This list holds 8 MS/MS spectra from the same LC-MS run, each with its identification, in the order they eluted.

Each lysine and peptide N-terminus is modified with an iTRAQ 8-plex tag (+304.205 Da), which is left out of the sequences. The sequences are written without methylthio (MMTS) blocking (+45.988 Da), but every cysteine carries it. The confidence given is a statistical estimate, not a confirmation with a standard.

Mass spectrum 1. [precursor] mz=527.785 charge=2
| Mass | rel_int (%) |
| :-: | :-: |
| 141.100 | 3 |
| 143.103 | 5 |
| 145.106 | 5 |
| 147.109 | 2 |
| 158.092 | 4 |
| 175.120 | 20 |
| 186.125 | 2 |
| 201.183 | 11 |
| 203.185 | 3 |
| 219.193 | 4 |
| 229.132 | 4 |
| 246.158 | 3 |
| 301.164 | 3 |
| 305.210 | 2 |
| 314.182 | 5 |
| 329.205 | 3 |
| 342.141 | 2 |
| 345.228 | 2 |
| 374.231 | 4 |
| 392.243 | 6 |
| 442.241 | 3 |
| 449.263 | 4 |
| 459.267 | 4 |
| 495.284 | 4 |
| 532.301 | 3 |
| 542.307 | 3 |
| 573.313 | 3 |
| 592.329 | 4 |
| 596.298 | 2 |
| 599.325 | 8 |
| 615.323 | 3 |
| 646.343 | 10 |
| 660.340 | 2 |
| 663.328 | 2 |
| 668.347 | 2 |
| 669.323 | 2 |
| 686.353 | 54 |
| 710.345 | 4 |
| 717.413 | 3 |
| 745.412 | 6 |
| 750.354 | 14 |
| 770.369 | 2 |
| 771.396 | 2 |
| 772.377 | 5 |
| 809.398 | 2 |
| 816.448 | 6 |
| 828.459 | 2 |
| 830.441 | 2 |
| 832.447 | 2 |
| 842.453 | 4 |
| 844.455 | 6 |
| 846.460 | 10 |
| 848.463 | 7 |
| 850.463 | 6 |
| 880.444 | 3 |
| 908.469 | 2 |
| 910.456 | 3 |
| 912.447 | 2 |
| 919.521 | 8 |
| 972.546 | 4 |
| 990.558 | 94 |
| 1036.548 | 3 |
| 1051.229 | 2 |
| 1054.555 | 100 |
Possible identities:
- SGM(ox)NVAR 0.90
Peak labels:
* 1054.555 = parent
* 175.120 = y1
* 646.343 = b4-64
* 599.325 = y6-64
* 745.412 = b5-64
* 816.448 = b6-64
* 392.243 = b1
* 459.267 = y4
* 158.092 = y1-17
* 710.345 = b4
* 229.132 = y2-17
* 449.263 = b2
* 246.158 = y2
* 532.301 = b3-64
* 442.241 = y4-17
* 880.444 = b6
* 542.307 = y5-64
* 809.398 = b5
* 345.228 = y3
* 596.298 = b3
* 663.328 = y6
* 305.210 = intact tag

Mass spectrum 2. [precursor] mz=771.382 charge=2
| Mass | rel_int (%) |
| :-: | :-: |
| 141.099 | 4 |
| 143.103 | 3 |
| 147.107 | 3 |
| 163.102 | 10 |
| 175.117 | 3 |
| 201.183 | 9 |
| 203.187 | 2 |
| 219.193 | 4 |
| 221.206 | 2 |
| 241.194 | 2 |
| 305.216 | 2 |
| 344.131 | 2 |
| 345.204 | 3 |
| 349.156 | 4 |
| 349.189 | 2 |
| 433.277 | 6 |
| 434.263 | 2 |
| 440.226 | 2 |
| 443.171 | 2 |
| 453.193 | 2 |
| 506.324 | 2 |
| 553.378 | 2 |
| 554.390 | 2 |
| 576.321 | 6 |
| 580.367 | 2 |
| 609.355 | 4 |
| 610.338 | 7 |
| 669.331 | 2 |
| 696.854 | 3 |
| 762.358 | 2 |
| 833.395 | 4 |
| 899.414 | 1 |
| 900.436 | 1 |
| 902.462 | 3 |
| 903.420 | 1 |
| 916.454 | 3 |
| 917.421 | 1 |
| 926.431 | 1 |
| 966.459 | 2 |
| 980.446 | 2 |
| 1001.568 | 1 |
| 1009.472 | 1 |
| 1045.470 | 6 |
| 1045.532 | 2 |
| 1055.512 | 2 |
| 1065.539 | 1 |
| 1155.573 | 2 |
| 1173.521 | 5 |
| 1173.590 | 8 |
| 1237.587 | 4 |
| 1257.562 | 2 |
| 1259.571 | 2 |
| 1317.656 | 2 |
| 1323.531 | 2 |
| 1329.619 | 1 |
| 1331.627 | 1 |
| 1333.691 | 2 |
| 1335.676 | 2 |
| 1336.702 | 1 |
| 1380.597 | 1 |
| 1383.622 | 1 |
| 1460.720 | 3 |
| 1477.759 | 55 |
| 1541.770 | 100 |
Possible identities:
- QEM(ox)QEVQSSR 0.90
Peak labels:
* 1541.770 = parent
* 433.277 = b1
* 576.321 = y5
* 833.395 = y7
* 175.117 = y1
* 902.462 = b5-64
* 916.454 = y8-64
* 349.189 = y3
* 305.216 = intact tag
* 966.459 = b5
* 980.446 = y8
* 1065.539 = b6

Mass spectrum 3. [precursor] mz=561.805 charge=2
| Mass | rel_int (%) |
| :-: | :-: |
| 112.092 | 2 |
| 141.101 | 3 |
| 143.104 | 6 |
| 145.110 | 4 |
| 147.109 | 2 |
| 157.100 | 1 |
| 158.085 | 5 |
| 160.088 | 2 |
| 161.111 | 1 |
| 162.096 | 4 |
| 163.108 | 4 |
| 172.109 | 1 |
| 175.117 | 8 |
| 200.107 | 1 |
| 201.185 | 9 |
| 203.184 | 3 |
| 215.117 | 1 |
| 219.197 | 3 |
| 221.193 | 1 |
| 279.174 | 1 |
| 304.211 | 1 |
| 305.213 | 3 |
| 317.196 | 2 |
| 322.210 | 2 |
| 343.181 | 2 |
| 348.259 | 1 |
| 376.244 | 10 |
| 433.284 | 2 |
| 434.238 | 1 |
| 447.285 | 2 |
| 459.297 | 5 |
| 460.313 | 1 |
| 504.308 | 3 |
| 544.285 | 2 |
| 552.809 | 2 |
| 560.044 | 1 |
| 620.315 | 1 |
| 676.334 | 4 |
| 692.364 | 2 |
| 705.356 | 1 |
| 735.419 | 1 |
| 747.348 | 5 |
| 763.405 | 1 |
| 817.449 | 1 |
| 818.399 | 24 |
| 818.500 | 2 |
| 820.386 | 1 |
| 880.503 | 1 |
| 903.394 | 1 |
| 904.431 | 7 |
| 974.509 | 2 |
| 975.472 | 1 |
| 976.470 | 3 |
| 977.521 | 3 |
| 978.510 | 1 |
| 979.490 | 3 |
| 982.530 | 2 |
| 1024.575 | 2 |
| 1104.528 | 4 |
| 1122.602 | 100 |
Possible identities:
- AAGMGAQGR 0.90
Peak labels:
* 376.244 = b1
* 175.117 = y1
* 747.348 = y8
* 504.308 = b3
* 552.809 = parent-18(2+)
* 447.285 = b2
* 692.364 = b5
* 348.259 = a1
* 215.117 = y2-17
* 763.405 = b6

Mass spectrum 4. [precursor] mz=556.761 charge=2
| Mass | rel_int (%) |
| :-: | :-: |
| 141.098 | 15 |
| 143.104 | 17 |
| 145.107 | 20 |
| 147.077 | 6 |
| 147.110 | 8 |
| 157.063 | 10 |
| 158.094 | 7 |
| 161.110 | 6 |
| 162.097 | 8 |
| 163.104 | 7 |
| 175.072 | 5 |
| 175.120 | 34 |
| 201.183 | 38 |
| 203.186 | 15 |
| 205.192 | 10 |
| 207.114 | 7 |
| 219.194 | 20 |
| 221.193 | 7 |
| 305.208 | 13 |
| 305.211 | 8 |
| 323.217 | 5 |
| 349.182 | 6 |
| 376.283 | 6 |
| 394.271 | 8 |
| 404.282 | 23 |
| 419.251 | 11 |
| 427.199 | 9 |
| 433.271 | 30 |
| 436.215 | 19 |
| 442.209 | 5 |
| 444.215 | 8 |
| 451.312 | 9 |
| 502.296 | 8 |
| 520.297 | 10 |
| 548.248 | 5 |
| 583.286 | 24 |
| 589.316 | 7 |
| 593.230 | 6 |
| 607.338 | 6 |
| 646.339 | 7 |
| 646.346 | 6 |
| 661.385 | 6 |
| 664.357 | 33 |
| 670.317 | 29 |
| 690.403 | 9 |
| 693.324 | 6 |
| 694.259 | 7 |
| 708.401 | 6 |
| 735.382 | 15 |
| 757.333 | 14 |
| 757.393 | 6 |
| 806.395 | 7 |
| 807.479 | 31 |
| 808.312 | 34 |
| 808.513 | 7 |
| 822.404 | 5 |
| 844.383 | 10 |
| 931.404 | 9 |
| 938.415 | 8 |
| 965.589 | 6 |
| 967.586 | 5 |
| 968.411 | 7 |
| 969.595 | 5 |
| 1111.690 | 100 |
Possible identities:
- NTCPGDR 0.90
Peak labels:
* 175.120 = y1
* 419.251 = b1
* 520.297 = b2
* 305.211 = intact tag
* 444.215 = y4
* 694.259 = y6
* 548.248 = parent-17(2+)

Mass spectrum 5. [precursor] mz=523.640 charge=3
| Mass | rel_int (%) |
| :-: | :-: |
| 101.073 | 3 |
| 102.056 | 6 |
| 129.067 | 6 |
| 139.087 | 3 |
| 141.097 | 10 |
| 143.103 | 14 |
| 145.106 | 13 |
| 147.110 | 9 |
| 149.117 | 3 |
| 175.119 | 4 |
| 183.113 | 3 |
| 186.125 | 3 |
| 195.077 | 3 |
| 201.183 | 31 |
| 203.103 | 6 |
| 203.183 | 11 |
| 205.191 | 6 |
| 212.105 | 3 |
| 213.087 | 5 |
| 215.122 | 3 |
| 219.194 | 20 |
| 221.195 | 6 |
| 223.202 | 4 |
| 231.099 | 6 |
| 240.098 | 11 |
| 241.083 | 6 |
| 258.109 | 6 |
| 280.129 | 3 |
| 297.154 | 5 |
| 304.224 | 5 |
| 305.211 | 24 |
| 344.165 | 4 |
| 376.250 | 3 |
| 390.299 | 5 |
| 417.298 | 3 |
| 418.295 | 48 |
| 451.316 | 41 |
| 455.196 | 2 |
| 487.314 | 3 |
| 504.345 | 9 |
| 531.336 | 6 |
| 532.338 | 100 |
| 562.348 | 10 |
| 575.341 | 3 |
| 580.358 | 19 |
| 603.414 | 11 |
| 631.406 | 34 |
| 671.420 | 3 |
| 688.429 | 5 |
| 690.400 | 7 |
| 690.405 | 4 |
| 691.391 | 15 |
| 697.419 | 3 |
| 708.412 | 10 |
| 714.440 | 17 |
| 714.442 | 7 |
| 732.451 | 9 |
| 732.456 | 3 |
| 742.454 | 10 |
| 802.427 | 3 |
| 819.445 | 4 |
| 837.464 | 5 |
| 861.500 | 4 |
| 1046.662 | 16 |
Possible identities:
- LNVTEQEK 0.99
Peak labels:
* 532.338 = b2
* 418.295 = b1
* 451.316 = y1
* 631.406 = b3
* 305.211 = intact tag
* 580.358 = y2
* 691.391 = y3-17
* 240.098 = internal-EQ-18
* 603.414 = a3
* 708.412 = y3
* 562.348 = y2-18
* 504.345 = a2
* 714.442 = b4-18
* 231.099 = internal-TE
* 258.109 = internal-EQ
* 203.103 = internal-TE-28
* 102.056 = imm. E
* 390.299 = a1
* 837.464 = y4
* 213.087 = internal-TE-18
* 861.500 = b5
* 819.445 = y4-18
* 690.405 = y3-18
* 732.456 = b4

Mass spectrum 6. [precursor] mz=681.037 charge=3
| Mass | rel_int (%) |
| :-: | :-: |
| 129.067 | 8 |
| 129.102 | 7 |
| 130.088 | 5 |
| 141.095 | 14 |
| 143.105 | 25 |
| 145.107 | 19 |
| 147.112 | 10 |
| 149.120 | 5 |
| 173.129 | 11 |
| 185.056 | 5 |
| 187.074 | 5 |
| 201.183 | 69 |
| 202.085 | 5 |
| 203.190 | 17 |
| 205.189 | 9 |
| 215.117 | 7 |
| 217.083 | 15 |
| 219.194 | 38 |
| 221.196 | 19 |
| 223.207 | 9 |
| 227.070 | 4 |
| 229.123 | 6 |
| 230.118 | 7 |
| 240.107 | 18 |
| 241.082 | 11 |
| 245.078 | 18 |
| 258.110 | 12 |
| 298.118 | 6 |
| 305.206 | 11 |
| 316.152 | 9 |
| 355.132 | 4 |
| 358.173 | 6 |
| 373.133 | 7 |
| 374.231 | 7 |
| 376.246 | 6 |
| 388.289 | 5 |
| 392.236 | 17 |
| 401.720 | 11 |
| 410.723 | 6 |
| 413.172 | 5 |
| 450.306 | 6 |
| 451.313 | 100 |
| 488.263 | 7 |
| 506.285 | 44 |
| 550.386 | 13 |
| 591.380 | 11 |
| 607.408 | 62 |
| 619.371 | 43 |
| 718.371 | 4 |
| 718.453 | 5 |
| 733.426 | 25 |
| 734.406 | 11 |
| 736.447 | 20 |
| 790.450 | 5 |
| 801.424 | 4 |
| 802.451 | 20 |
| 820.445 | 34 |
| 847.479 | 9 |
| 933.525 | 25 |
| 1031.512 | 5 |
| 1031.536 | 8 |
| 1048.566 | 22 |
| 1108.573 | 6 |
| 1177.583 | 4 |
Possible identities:
- SNLNSLDEQEGVK 0.99
Peak labels:
* 451.313 = y1
* 607.408 = y3
* 506.285 = b2
* 619.371 = b3
* 820.445 = b5
* 933.525 = b6
* 1048.566 = b7
* 736.447 = y4
* 245.078 = internal-DE
* 217.083 = internal-DE-28
* 550.386 = y2
* 591.380 = a3
* 316.152 = internal-SLD
* 847.479 = y5-17
* 1031.536 = b7-17
* 373.133 = internal-DEQ
* 1108.573 = y7
* 1177.583 = b8

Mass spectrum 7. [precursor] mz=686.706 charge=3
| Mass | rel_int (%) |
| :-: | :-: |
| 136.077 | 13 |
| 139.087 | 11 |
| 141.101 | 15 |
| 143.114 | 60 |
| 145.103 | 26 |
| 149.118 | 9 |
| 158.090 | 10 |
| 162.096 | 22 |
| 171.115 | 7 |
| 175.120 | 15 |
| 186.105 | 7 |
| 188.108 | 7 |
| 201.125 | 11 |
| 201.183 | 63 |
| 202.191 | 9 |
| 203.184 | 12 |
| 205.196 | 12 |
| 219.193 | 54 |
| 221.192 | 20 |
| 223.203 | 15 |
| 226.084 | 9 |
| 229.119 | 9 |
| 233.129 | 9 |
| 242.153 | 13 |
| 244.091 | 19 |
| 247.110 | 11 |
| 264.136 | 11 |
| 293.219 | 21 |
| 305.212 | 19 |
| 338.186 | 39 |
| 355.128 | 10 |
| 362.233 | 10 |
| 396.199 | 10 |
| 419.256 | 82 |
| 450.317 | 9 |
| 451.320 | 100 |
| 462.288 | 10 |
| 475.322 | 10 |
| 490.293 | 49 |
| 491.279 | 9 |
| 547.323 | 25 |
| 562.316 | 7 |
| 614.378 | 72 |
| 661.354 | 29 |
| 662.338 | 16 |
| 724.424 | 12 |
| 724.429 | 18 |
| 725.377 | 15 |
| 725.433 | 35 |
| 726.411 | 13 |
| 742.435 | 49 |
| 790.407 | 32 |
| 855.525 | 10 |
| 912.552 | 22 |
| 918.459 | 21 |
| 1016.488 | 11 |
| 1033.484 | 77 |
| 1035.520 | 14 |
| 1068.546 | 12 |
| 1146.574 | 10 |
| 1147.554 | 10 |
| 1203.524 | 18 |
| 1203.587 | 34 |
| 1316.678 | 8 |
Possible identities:
- NAGNEQDLGIQYK 0.99
Peak labels:
* 451.320 = y1
* 419.256 = b1
* 1033.484 = b7
* 614.378 = y2
* 742.435 = y3
* 490.293 = b2
* 1203.587 = b9
* 790.407 = b5
* 661.354 = b4
* 547.323 = b3
* 912.552 = y5
* 918.459 = b6
* 305.212 = intact tag
* 244.091 = internal-NE
* 724.429 = y3-18
* 136.077 = imm. Y
* 201.125 = internal-DL-28
* 855.525 = y4
* 1146.574 = b8
* 226.084 = internal-NE-18
* 229.119 = internal-DL
* 1316.678 = b10
* 562.316 = y7-17(2+)

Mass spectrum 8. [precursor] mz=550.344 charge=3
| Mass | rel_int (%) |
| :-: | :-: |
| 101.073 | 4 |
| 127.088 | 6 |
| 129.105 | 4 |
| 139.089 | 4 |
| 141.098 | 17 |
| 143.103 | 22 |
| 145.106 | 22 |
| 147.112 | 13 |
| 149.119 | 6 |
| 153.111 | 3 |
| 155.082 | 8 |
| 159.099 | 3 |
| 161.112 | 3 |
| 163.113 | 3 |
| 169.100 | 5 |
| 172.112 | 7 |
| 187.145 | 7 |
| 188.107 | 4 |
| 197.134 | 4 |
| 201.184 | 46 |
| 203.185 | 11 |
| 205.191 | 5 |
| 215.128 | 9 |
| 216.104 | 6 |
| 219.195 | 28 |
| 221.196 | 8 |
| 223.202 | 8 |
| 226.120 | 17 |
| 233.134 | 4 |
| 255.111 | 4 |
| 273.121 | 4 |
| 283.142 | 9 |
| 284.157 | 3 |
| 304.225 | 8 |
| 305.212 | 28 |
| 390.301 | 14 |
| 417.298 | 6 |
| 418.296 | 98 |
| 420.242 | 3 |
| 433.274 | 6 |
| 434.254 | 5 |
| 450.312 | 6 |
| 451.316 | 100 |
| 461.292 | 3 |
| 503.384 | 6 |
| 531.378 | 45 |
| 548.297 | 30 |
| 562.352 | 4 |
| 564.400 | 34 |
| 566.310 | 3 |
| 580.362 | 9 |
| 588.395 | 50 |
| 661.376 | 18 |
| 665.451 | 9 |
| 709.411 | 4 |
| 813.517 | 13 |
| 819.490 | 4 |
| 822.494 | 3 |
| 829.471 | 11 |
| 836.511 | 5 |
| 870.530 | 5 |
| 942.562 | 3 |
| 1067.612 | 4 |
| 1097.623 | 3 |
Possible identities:
- ILGPQGNTIK 0.99
Peak labels:
* 451.316 = y1
* 418.296 = b1
* 588.395 = b3
* 531.378 = b2
* 564.400 = y2
* 305.212 = intact tag
* 390.301 = a1
* 813.517 = b5
* 665.451 = y3
* 155.082 = internal-GP
* 503.384 = a2
* 870.530 = b6
* 836.511 = y5
* 273.121 = internal-GNT
* 819.490 = y5-17
* 1067.612 = b8-18

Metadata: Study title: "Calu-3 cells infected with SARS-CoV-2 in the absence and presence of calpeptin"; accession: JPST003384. Origin (species): Homo sapiens. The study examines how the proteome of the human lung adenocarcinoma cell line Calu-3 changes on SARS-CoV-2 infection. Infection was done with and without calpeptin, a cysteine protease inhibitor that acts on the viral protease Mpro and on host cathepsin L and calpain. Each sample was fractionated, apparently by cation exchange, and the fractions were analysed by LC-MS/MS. Conditions of this sample: strain: Calu-3; material: cells. Proteolytic enzyme: trypsin. The instrument was TripleTOF 5600.